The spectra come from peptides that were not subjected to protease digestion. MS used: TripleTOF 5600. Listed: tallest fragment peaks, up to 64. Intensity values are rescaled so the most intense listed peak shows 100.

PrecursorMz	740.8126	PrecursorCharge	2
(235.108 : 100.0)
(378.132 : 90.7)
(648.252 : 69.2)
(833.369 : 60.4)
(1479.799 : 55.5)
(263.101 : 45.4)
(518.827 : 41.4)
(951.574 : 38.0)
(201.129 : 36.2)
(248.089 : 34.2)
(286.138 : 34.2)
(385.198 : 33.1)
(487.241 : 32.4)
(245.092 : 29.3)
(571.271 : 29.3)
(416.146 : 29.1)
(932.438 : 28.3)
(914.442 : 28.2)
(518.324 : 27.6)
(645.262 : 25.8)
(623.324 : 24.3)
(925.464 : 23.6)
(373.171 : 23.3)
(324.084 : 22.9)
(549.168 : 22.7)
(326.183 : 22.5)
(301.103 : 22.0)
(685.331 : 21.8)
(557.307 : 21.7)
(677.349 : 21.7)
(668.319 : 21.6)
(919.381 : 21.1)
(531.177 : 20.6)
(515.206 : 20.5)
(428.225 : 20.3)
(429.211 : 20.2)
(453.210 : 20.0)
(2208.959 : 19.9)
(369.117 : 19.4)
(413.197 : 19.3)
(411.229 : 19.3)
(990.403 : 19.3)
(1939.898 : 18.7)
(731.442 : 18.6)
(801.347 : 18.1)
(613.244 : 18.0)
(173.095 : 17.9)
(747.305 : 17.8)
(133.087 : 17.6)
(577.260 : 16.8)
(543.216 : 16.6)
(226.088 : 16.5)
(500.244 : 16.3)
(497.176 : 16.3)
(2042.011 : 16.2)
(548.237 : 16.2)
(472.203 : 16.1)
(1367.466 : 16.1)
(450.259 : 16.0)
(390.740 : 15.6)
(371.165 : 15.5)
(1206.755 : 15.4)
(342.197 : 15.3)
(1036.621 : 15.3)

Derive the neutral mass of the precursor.
1479.611 Da, found by subtracting 1.00728 from the m/z and multiplying the difference by 2.

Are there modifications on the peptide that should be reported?
None to report.

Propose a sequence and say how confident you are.
DFDLGDAVVDGEND
Confidence: 99%

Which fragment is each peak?
a2 at 235.11 | b2-H2O at 245.09 | y2 at 248.09 | b2 at 263.10 | DLG internal at 286.14 | b3 at 378.13 | y4-H2O at 416.15 | y5-H2O at 531.18 | b5 at 548.24 | y5 at 549.17 | b6-H2O at 645.26 | y6 at 648.25 | y7 at 747.31 | y8-NH3 at 801.35 | b8 at 833.37 | b9-H2O at 914.44 | b9 at 932.44 | y10 at 990.40

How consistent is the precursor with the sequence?
The theoretical m/z is 740.8074, which gives an error of +7.1 ppm.

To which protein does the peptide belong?
CD99 antigen (CD99, P14209), residues 52 to 65.